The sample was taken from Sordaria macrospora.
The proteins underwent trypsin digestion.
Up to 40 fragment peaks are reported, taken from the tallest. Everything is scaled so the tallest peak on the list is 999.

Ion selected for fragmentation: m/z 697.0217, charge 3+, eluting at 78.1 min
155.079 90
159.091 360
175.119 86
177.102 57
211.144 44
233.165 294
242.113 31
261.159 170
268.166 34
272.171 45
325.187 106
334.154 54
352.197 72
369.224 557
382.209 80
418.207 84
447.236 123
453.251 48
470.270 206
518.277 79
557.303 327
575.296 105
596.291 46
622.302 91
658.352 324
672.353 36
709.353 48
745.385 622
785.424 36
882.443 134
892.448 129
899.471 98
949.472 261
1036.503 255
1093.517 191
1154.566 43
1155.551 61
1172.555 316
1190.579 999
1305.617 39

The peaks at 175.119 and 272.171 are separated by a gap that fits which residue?
A difference of 97.052 is observed; it matches proline (P), residue mass 97.053.

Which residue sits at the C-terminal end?
R = arginine.

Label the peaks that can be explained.
175.119 y1; 272.171 y2; 369.224 y3; 470.270 y4; 557.303 y5; 658.352 y6; 745.385 y7; 892.448 y8; 949.472 y9; 1036.503 y10; 1093.517 y11; 1190.579 y12; 709.353 y14++; 261.159 b2; 447.236 b3; 518.277 b4; 575.296 b5; 672.353 b6; 785.424 b7; 899.471 b8; 352.197 y3-NH3; 453.251 y4-NH3; 1172.555 y12-H2O; 882.443 b8-NH3; 233.165 a2; 211.144 int(PL); 242.113 int(PGS); 268.166 int(GPL); 325.187 int(PLN); 334.154 int(FW); 382.209 int(GPLN); 159.091 W immonium

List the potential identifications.
IFWAGPLNPGSGFSTSTPPR (0.99)